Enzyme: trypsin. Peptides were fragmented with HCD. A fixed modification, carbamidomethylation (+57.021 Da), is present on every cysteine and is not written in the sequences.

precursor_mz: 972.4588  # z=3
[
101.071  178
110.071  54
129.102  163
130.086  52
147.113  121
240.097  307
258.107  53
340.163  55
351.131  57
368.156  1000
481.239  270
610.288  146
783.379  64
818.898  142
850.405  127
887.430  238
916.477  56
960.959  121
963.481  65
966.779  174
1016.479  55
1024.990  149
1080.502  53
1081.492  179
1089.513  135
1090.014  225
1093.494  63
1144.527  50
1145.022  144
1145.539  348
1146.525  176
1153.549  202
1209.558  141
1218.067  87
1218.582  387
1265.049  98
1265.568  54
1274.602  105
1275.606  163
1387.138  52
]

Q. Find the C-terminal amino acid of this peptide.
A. Residue: lysine (K).

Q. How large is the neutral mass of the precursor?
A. Result 2914.355 Da; calc: (m/z − 1.00728) × 3.

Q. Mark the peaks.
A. 101.071 (immonium Q), 110.071 (immonium H), 129.102 (y1-H2O), 130.086 (y1-NH3), 147.113 (y1), 240.097 (b2), 258.107 (internal EQ), 340.163 (a3), 351.131 (b3-NH3), 368.156 (b3), 481.239 (b4), 610.288 (b5), 783.379 (y12++), 818.898 (y13++), 887.430 (y14++), 916.477 (y7), 960.959 (y15++), 966.779 (parent-NH3+++), 1016.479 (y16-NH3++), 1024.990 (y16++), 1080.502 (y17-H2O++), 1089.513 (y17++), 1090.014 (y17++ iso1), 1144.527 (y18-H2O++), 1145.022 (y18-NH3++), 1153.549 (y18++), 1209.558 (y19-NH3++), 1218.067 (y19++), 1274.602 (y20++)

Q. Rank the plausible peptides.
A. (-17.03)-QQQLEQEQFHAFEEMIRNQELEK [99%]

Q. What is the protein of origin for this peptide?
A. STAM-binding protein (STAMBP, O95630), residues 154 to 176.

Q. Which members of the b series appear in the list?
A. b2, b3, b4 and b5.

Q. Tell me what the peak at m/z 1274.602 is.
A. Ion: y20++. m/z: 1274.602. Corresponds to the last 20 residues (LEQEQFHAFEEMIRNQELEK), charge 2+.

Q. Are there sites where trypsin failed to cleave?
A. Missed after R17; count 1.